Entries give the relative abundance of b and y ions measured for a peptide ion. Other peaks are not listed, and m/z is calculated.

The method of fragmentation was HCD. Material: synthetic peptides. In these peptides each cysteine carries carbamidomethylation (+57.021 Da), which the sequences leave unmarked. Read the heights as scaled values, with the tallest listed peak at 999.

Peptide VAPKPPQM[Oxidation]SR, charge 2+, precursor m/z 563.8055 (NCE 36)
171.113 68 "b2+"
175.119 13 "y1+"
317.652 88 "y5++"
366.179 952 "y6++"
430.226 58 "y7++"
478.753 120 "y8++"
514.271 74 "y9++"
537.245 14 "y4+"
634.298 164 "y5+"
731.350 999 "y6+"
859.445 45 "y7+"
956.498 80 "y8+"

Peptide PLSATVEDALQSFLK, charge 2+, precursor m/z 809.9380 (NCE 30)
147.113 184 "y1+"
211.144 888 "b2+"
260.197 93 "y2+"
298.176 616 "b3+"
369.213 311 "b4+"
407.265 123 "y3+"
470.261 270 "b5+"
494.297 286 "y4+"
569.329 98 "b6+"
622.356 188 "y5+"
698.372 65 "b7+"
735.440 167 "y6+"
806.477 298 "y7+"
884.436 62 "b9+"
921.504 431 "y8+"
1050.547 835 "y9+"
1125.579 78 "b11+"
1149.615 517 "y10+"
1250.663 606 "y11+"
1321.700 268 "y12+"
1408.732 999 "y13+"
1521.816 109 "y14+"

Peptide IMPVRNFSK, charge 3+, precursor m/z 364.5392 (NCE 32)
147.113 999 "y1+"
234.145 355 "y2+"
245.132 118 "b2+"
375.716 66 "y6++"
381.213 59 "y3+"
424.243 901 "y7++"
489.763 65 "y8++"
651.357 236 "y5+"
750.426 350 "y6+"
847.478 171 "y7+"

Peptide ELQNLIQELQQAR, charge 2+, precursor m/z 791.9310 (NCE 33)
175.119 98 "y1+"
243.134 55 "b2+"
246.156 107 "y2+"
371.193 129 "b3+"
374.215 150 "y3+"
436.733 7 "y7++"
485.235 126 "b4+"
493.275 5 "y8++"
502.273 216 "y4+"
598.320 201 "b5+"
615.357 274 "y5+"
670.868 4 "y11++"
711.404 37 "b6+"
744.400 339 "y6+"
839.462 11 "b7+"
872.458 999 "y7+"
968.505 55 "b8+"
985.543 913 "y8+"
1081.589 19 "b9+"
1098.627 216 "y9+"
1212.670 311 "y10+"
1340.728 51 "y11+"

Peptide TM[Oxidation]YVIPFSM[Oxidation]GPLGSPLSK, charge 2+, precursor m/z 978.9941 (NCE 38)
147.113 28 "y1+"
234.145 115 "y2+"
249.090 999 "b2+"
347.229 27 "y3+"
412.154 874 "b3+"
444.282 291 "y4+"
511.222 198 "b4+"
531.314 61 "y5+"
588.335 114 "y6+"
624.306 10 "b5+"
721.359 25 "b6+"
798.472 95 "y8+"
855.493 100 "y9+"
955.459 9 "b8+"
1089.561 32 "y11+"
1333.682 68 "y13+"

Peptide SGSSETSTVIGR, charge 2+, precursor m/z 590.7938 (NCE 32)
145.061 157 "b2+"
175.119 45 "y1+"
232.093 156 "b3+"
232.140 256 "y2+"
319.125 13 "b4+"
345.224 227 "y3+"
444.293 139 "y4+"
448.167 32 "b5+"
545.341 242 "y5+"
549.215 26 "b6+"
632.373 548 "y6+"
733.420 999 "y7+"
836.363 10 "b9+"
862.463 375 "y8+"
949.495 380 "y9+"
1036.527 80 "y10+"
1093.548 8 "y11+"

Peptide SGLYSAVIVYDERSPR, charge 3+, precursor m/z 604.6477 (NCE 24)
145.061 25 "b2+"
175.119 2 "y1+"
258.145 200 "b3+"
272.172 2 "y2+"
322.677 29 "y5++"
380.191 3 "y6++"
421.208 44 "b4+"
461.723 12 "y7++"
508.240 17 "b5+"
511.257 31 "y8++"
515.305 10 "y4+"
567.799 112 "y9++"
579.277 11 "b6+"
617.333 192 "y10++"
644.347 18 "y5+"
652.852 261 "y11++"
678.346 11 "b7+"
696.367 873 "y12++"
777.899 999 "y13++"
834.441 89 "y14++"
862.952 40 "y15++"

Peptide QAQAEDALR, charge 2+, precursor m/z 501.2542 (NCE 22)
175.119 154 "y1+"
200.103 342 "b2+"
288.203 181 "y2+"
328.162 151 "b3+"
337.677 9 "y6++"
359.240 245 "y3+"
399.199 41 "b4+"
401.706 324 "y7++"
437.225 37 "y8++"
474.267 845 "y4+"
528.241 12 "b5+"
603.310 803 "y5+"
674.347 999 "y6+"
802.405 435 "y7+"
827.389 12 "b8+"
873.442 89 "y8+"

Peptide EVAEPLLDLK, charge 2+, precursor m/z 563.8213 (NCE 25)
147.113 14 "y1+"
229.118 150 "b2+"
260.197 58 "y2+"
300.155 46 "b3+"
301.200 3 "y5++"
349.726 159 "y6++"
375.224 61 "y3+"
414.247 7 "y7++"
429.198 41 "b4+"
449.766 14 "y8++"
488.308 48 "y4+"
499.300 9 "y9++"
526.251 1 "b5+"
601.392 27 "y5+"
639.335 9 "b6+"
698.445 999 "y6+"
752.419 10 "b7+"
827.487 88 "y7+"
867.446 4 "b8+"
898.524 391 "y8+"
980.530 2 "b9+"
997.593 4 "y9+"

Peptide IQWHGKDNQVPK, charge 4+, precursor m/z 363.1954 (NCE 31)
122.586 6 "y2++"
147.113 281 "y1+"
242.150 82 "b2+"
244.166 999 "y2+"
341.517 58 "y9+++"
343.234 87 "y3+"
403.544 21 "y10+++"
414.732 13 "y7++"
428.229 6 "b3+"
435.223 44 "b11+++"
443.243 110 "y8++"
471.293 17 "y4+"
490.241 28 "b8++"
511.773 154 "y9++"
554.270 8 "b9++"
565.288 13 "b4+"
585.336 34 "y5+"
604.812 21 "y10++"
700.362 62 "y6+"
865.432 14 "b7+"
885.479 24 "y8+"

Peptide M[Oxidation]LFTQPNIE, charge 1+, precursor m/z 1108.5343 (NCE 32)
261.127 999 "b2+"
408.195 927 "b3+"
472.240 839 "y4+"
509.243 153 "b4+"

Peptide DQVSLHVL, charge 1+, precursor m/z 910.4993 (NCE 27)
231.170 12 "y2+"
244.093 99 "b2+"
343.161 86 "b3+"
368.229 578 "y3+"
430.193 108 "b4+"
481.313 94 "y4+"
543.277 64 "b5+"
568.345 156 "y5+"
667.414 69 "y6+"
680.336 999 "b6+"
779.405 811 "b7+"
795.472 64 "y7+"